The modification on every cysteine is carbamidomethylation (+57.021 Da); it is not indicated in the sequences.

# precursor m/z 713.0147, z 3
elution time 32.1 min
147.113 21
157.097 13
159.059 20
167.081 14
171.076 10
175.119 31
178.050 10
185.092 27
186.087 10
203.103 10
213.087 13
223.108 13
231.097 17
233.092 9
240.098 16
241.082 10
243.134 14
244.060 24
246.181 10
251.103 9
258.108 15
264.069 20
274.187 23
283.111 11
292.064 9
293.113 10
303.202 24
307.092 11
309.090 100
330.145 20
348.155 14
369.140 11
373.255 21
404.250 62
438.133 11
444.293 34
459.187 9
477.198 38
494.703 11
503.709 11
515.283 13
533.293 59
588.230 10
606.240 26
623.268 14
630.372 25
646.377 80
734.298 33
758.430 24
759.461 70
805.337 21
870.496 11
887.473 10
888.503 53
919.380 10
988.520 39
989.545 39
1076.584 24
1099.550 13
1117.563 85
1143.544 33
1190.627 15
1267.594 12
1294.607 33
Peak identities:
147.113,y1
246.181,y2
303.202,y3
404.250,y4
533.293,y5
646.377,y6
759.461,y7
888.503,y8
989.545,y9
1076.584,y10
1190.627,y11
515.283,y5-H2O
870.496,y8-H2O
330.145,int(PSY-H2O)
348.155,int(PSY)
477.198,int(PSYE)
606.240,int(PSYEE)
734.298,int(PSYEEQ)
Best hit: AAPSYEEQANSTELLETGVK, 99%
Modifications: none; Formula: C91H145N23O36; Calculated monoisotopic mass: 2136.0223 Da; Intensity explained: 40%; Species: Aliivibrio salmonicida; Precursor neutral mass: 2136.022 Da; Stretches of unproven order: A1-A9

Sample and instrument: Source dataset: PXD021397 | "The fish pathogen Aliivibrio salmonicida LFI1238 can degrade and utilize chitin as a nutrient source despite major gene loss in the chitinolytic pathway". The biological material was derived from Aliivibrio salmonicida LFI1238. Experimental condition: strain: LFI1238; medium: minimal medium with 1% beta-chitin as sole carbon source; time: mid-exponential phase. Proteolytic enzyme: trypsin. The mass spectrometer used was Q Exactive, with HCD as the fragmentation method.